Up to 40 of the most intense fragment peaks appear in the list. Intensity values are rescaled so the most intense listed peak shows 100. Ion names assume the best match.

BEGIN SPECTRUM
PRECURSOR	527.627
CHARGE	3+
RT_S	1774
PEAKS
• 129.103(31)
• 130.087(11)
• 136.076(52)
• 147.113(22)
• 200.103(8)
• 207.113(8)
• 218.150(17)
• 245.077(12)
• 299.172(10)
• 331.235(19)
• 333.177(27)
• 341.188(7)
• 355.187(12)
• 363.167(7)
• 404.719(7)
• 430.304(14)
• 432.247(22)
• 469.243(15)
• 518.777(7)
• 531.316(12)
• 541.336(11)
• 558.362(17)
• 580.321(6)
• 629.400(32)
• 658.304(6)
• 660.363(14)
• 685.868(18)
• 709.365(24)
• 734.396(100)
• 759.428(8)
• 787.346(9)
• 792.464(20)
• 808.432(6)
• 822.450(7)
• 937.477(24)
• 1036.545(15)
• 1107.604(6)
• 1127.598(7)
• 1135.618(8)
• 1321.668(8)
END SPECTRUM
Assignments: {"y1-H2O": 129.103, "y1-NH3": 130.087, "y1": 147.113, "y3": 333.177, "y4": 432.247, "y5": 531.316, "int(PSRPAA)": 580.321, "y6": 660.363, "y13^2+": 685.868, "b14-NH3^2+": 709.365, "y14^2+": 734.396, "y7": 759.428, "b8": 822.450, "y11": 1127.598}
Proposed peptide: IPSRPAAEVEVVGEK
Confidence: 0.99
Other possibilities: n/a
PTMs: none
Matched intensity: 46%
Measured neutral mass: 1579.859 Da
Order not fixed by the main ion series: S3-R4, P5-E8, G13-E14

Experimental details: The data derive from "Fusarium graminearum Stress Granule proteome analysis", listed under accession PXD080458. Organism: Fusarium graminearum. Sample conditions: extract: stress granule-enriched fraction. Proteins were subjected to digestion with trypsin. The data come from Q Exactive.